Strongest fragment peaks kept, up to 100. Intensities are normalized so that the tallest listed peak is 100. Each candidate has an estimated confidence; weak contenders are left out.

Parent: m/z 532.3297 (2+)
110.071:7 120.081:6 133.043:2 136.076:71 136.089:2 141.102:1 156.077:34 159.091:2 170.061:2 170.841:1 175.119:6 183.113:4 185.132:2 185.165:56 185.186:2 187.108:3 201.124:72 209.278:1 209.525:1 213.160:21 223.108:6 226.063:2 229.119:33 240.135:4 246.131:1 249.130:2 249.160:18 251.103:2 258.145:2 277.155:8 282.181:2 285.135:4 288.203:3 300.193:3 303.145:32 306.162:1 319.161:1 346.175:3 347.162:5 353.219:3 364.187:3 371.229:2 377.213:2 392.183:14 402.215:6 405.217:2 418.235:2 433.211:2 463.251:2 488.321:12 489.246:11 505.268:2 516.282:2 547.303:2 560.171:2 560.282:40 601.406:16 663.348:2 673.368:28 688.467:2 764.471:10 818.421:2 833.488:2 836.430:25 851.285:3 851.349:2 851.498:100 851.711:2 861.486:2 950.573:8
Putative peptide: LVSYLSLLR, 99%
Error: +1.0 ppm
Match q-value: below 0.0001
From protein: Microtubule-actin cross-linking factor 1, isoforms 1/2/3/4 (Macf1, Q9QXZ0)
Location: 3335-3343
Species: Mus musculus
Measured neutral mass: 1062.645 Da
Assigned peaks: 136.076 immonium Y, 175.119 y_1, 183.113 int. LS-H2O, 185.165 a_2, 187.108 int. VS, 201.124 int. LS, 213.160 b_2, 223.108 int. SY-CO, 249.160 int. YL-CO, 251.103 int. SY, 277.155 int. YL, 282.181 b_3-H2O, 288.203 y_2, 300.193 b_3, 346.175 int. SYL-H2O, 364.187 int. SYL, 463.251 b_4, 488.321 y_4, 601.406 y_5, 764.471 y_6, 833.488 y_7-H2O, 851.498 y_7, 950.573 y_8

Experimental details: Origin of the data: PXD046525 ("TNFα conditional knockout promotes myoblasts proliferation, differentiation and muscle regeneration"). The sample comes from Mus musculus. Sample details: material: primary myoblasts; genotype: floxed control (Tnf flox); time: 2 days differentiation; extract: nuclear protein fraction. Digestion of the proteins employed trypsin. Data were collected with HCD fragmentation on Orbitrap Exploris 480.